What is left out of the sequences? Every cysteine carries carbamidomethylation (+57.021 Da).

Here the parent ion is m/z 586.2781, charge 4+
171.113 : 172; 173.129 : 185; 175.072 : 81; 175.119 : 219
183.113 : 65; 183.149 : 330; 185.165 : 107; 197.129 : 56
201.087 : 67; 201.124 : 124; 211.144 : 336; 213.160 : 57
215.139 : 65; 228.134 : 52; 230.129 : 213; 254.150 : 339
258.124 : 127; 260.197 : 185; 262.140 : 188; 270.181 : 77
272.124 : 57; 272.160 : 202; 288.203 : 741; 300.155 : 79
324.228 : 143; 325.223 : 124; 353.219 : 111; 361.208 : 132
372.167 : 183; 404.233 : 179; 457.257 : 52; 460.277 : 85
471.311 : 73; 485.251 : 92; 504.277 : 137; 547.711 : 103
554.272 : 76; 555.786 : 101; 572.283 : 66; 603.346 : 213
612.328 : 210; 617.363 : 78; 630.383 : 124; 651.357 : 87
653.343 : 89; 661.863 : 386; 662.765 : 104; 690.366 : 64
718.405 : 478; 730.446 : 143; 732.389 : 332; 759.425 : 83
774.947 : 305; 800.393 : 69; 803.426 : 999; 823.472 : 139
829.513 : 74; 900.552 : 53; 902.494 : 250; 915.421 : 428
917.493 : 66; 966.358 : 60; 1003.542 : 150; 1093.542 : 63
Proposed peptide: DSDDATHSHQFTQIEGLVVDK 0.90
PTMs: none; Calculated monoisotopic mass: 2341.0822 Da; Precursor error: +0.5 ppm; Share of listed intensity explained: 9%; Residues whose order the peaks leave open: D1-H9, F11-I14, G16-L17, D20-K21
Annotation:
y2: 262.140
y3: 361.208
y4: 460.277
y6: 630.383
y7: 759.425
b9: 966.358
b10²⁺: 547.711
b12-H2O²⁺: 662.765
a2: 175.072

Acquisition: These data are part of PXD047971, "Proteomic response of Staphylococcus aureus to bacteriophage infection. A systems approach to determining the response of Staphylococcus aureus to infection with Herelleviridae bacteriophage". Organism(s): Staphylococcus aureus. Recorded for this sample: strain: SA191REV (sequence type 239); material: cells; medium: LB. Digestion enzyme: trypsin. Run on Q Exactive HF.